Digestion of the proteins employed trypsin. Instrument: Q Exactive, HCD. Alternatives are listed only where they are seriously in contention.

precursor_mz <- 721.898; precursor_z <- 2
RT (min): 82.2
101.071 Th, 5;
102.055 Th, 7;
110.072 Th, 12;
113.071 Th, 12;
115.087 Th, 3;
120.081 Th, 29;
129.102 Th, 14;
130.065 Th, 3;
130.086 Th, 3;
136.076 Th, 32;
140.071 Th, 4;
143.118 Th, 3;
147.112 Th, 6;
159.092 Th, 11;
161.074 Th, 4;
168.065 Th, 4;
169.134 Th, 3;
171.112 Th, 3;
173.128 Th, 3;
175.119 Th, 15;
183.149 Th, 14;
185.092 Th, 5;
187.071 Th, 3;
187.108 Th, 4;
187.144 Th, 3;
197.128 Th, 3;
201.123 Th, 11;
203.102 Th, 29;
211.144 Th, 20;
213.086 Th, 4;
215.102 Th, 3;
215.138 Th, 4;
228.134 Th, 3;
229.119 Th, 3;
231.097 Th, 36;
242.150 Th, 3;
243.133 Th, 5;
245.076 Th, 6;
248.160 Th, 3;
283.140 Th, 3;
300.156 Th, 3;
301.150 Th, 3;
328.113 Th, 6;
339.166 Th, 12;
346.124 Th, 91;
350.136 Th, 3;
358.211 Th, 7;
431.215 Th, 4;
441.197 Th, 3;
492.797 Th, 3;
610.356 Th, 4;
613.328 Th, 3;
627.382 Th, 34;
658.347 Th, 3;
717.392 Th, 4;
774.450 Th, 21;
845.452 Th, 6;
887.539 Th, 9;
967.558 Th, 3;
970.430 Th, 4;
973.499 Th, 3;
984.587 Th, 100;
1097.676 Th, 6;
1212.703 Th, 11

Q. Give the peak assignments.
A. 175.119: y(1); 627.382: y(5); 774.450: y(6); 887.539: y(7); 984.587: y(8); 492.797: y(8)++; 1097.676: y(9); 1212.703: y(10); 231.097: b(2); 346.124: b(3); 610.356: y(5)-NH3; 967.558: y(8)-NH3; 213.086: b(2)-H2O; 328.113: b(3)-H2O; 441.197: b(4)-H2O; 203.102: a(2); 183.149: LP-CO internal; 201.123: DL-CO internal; 211.144: LP internal; 215.138: LE-CO internal; 229.119: DL internal; 243.133: LE internal; 245.076: ED internal; 358.211: PLF internal; 102.055: imm. E; 120.081: imm. F

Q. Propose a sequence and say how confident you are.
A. TEDLPLFPILER [near certain]

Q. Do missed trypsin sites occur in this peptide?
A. None present.

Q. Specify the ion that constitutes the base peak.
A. The signal at m/z 984.587 corresponds to y(8), namely the last 8 residues (PLFPILER), charge 1+.

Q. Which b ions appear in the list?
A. b2 and b3.